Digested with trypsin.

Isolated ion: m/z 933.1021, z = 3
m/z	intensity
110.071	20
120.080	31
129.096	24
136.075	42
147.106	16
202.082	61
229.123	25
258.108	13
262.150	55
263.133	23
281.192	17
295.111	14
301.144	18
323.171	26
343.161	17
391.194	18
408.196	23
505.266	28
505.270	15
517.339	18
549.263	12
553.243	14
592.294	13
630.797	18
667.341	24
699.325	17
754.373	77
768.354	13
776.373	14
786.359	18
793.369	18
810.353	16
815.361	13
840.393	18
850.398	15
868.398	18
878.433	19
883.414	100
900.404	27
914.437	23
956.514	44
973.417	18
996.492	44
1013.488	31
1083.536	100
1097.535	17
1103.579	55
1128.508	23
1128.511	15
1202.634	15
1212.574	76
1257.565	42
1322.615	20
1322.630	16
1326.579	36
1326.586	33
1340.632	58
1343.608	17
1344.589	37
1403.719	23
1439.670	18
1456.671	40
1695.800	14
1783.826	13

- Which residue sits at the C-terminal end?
  R, that is, arginine.

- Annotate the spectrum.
  262.150 [y(2) +SR], 391.194 [y(3) +E], 667.341 [y(5) +YL], 754.373 [y(6) +S], 883.414 [y(7) +E], 996.492 [y(8) +L], 1083.536 [y(9) +S], 1212.574 [y(10) +E], 1340.632 [y(11) +Q], 699.325 [b(6)], 786.359 [b(7) +S], 900.404 [b(8) +N], 1013.488 [b(9) +L], 1128.511 [b(10) +D], 1257.565 [b(11) +E], 1344.589 [b(12) +S], 793.369 [b(14)^2 +LQ], 1322.615 [y(11)-H2O], 768.354 [b(7)-H2O], 1326.579 [b(12)-H2O], 1439.670 [b(13)-H2O], 202.082 [int. SN], 258.108 [int. QE], 343.161 [int. NLD], 110.071 [Imm-H], 120.080 [Imm-F], 136.075 [Imm-Y]

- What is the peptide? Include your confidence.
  {"YHGPPFSNLDESLQESLESYLESR": 0.99}

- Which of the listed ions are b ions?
  b6, b7, b8, b9, b10, b11, b12 and b14.

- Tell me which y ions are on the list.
  y2, y3, y5, y6, y7, y8, y9, y10 and y11.

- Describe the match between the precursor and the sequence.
  Against the calculated m/z of 933.1032, the error is -1.2 ppm.